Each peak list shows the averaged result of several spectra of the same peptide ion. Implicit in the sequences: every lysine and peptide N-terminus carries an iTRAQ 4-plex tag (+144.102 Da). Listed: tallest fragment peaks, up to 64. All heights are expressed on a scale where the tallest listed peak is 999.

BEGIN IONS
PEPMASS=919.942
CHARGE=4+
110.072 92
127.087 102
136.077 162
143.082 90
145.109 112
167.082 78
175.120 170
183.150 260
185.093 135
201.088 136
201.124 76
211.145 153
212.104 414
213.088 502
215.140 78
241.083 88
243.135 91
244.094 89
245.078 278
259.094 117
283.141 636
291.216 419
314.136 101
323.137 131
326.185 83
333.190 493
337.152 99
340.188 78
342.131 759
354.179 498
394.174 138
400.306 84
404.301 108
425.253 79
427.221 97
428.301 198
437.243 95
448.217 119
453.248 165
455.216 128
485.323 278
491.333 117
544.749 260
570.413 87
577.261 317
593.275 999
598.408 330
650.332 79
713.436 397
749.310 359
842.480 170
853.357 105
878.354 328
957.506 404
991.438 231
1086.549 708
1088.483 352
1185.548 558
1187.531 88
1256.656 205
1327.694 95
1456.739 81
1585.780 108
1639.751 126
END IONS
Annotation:
y(1)	175.120
y(3)	333.190
y(4)	448.217
y(5)	577.261
y(7)	749.310
y(8)	878.354
y(9)	991.438
y(10)	1088.483
y(10)++	544.749
y(11)	1185.548
y(11)++	593.275
y(15)	1639.751
b(3)	428.301
b(4)	485.323
b(5)	598.408
b(6)	713.436
b(7)	842.480
b(8)	957.506
b(9)	1086.549
b(11)	1256.656
b(12)	1327.694
b(13)	1456.739
b(14)	1585.780
a(3)	400.306
a(5)	570.413
internal-AA	143.082
internal-IP-CO	183.150
internal-PD-CO	185.093
internal-AE	201.088
internal-IP	211.145
internal-PN	212.104
internal-PD	213.088
internal-EI-CO	215.140
internal-EE-H2O	241.083
internal-EI	243.135
internal-DE	245.078
internal-EE	259.094
internal-PNA	283.141
internal-EIP	340.188
internal-PDE	342.131
internal-PNAA	354.179
internal-EIPP	437.243
internal-PNAAV	453.248
internal-PDEI	455.216
whole tag	145.109
Top hit: LGLGIDEDEVAAEEPNAAVPDEIPPLEGDEDASR
Est. probability: 99%
Mods: only the fixed ones
Molecular formula: C153[13C]3H246N39[15N]O62
Share of listed intensity explained: 85%
Cleavages seen: 21 of 33
Order not fixed by the main ion series: L1-L3, V10-A11, P15-V19, P20-I23, G28-D29, A32-S33

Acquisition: Sampled organism(s): Plasmodium falciparum. Which fragmentation method? HCD.